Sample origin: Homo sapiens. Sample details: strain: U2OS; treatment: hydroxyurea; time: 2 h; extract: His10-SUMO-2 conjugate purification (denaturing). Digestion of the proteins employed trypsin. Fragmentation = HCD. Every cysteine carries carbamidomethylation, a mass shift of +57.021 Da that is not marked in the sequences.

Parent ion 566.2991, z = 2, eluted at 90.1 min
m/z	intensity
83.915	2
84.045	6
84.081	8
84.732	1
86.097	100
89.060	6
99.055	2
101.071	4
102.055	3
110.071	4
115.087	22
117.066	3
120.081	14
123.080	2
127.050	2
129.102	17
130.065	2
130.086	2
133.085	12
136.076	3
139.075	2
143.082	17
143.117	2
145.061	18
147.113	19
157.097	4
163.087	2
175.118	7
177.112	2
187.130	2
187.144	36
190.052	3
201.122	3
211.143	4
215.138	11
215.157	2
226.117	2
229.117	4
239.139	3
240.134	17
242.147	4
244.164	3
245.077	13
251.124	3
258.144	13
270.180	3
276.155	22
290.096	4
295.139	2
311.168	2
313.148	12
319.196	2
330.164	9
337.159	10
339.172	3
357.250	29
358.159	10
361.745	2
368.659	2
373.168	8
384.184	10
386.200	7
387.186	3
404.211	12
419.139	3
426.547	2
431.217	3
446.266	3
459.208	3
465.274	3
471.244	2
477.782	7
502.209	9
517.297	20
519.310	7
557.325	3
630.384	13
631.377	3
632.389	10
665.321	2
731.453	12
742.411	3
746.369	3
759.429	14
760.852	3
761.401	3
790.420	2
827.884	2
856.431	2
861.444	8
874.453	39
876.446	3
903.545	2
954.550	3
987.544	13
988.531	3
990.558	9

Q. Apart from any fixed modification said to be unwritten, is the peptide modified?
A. Yes. Modification entry: carbamylation on the N-terminus.

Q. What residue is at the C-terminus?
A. The residue is lysine (K).

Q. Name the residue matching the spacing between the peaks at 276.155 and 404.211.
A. A residue mass of 128.059, that of glutamine (Q), matches the observed gap of 128.056.

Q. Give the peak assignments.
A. {"immonium E-H2O": 84.045, "immonium K-NH3": 84.081, "immonium L/I": 86.097, "immonium Q": 101.071, "immonium E": 102.055, "a1": 117.066, "y1-H2O": 129.102, "y1-NH3": 130.086, "b1": 145.061, "y1": 147.113, "int. LD-CO": 201.122, "int. LD": 229.117, "b2-H2O": 240.134, "int. DE": 245.077, "b2": 258.144, "y2": 276.155, "int. LDE": 358.159, "b3": 373.168, "y3-H2O": 386.200, "y3-NH3": 387.186, "y3": 404.211, "int. LDEI": 471.244, "b4": 502.209, "y4": 517.297, "y5": 630.384, "y6-NH3": 742.411, "y6": 759.429, "b7": 856.431, "y7": 874.453, "y8": 987.544}

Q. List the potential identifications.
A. [Carbamyl]-TLDEILQEK (0.99)

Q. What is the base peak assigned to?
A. The identity of the m/z 86.097 peak is immonium L/I: the immonium ion of leucine or isoleucine.

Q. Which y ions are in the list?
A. y1, y2, y3, y4, y5, y6, y7 and y8.